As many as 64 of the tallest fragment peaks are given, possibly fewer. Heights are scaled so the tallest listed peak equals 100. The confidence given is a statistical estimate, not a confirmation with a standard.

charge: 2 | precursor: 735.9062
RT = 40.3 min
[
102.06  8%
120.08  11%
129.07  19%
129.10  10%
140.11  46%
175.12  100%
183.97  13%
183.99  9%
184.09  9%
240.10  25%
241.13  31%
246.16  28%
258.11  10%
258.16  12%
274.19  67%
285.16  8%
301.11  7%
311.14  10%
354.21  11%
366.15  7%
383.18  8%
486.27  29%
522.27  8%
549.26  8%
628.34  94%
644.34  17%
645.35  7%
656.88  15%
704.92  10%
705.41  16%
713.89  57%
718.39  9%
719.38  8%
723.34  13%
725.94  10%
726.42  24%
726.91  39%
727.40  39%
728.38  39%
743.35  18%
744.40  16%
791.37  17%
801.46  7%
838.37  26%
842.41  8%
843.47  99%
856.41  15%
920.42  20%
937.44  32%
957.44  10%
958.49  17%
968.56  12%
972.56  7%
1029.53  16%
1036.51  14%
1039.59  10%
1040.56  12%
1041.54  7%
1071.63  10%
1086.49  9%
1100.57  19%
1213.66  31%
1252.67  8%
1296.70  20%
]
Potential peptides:
1. TRLAADVGK[+56.0262]AGAER, probability 0.90
Chemical formula: C61H107N21O21
Monoisotopic mass: 1469.7950 Da
Bonds covered: 9 of 13
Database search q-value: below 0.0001
Taxon: Homo sapiens
Neutral mass: 1469.798 Da
Order not shown by the fragments: T1-R2, G8-K9, G11-E13
What each peak is: imm(E) (102.06), int. AG (129.07), y1 (175.12), b2-NH3 (241.13), int. AAD (258.11), b2 (258.16), b3-NH3 (354.21), b6 (628.34), parent-H2O²⁺ (726.91), b7 (727.40), y7 (744.40), y8 (843.47), y9 (958.49), b9 (968.56), y10 (1029.53), b10 (1039.59), y11 (1100.57), y12 (1213.66), b13 (1296.70)

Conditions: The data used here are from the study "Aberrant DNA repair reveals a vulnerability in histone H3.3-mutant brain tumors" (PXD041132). Sample organism: Homo sapiens. Conditions of this sample: strain: U2OS; material: cells (histone gel bands from total extract). Digestion: trypsin. For these measurements the instrument was Q Exactive HF and fragmentation was done by HCD.